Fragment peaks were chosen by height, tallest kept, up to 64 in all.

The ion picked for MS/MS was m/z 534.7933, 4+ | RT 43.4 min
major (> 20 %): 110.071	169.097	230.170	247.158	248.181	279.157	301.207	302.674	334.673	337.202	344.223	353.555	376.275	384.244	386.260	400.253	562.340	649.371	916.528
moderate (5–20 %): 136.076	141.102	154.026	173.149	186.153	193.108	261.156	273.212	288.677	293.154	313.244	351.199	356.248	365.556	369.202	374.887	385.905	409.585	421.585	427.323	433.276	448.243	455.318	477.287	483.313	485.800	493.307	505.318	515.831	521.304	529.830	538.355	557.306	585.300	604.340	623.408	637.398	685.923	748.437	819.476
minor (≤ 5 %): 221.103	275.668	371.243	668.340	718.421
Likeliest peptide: (tmt)-AM(ox)HT(ph)PK(tmt)PAVSGEK(tmt), 0.99
Molecular formula: C82[13C]12H158N20[15N]3O28PS
Calculated mass: 2135.1419 Da
Precursor mass error: +1.0 ppm
Share of listed intensity explained: 49%
Backbone bonds with an ion: 12 of 12
Protein match: Proliferation marker protein Ki-67 (MKI67, P46013)
Taxon: Homo sapiens
Neutral mass: 2135.144 Da
Fragment annotation: 230.17 is cleaved tag, 649.37 is y4, 110.07 is immonium H, 376.28 is y1, 562.34 is y3, 384.24 is b2-CH4SO, 916.53 is y7, 334.67 is b4-H3PO4^2+, 301.21 is b1, 448.24 is b2, 505.32 is y2, 748.44 is y5, 685.92 is y9^2+, 273.21 is a1, 819.48 is y6, 293.15 is b3^2+, 521.30 is b3-CH4SO, 585.30 is b3, 557.31 is a3, 623.41 is int PK(tmt)PA, 637.40 is y8^2+, 668.34 is b4-H3PO4

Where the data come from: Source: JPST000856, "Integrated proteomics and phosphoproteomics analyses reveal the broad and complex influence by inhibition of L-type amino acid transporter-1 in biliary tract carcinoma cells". Sample from Homo sapiens. Recorded for this sample: strain: HuCCT1; material: biliary tract cancer cells; extract: IMAC phosphopeptide enrichment. Proteins were proteolysed with trypsin. The mass spectrometer was Q Exactive.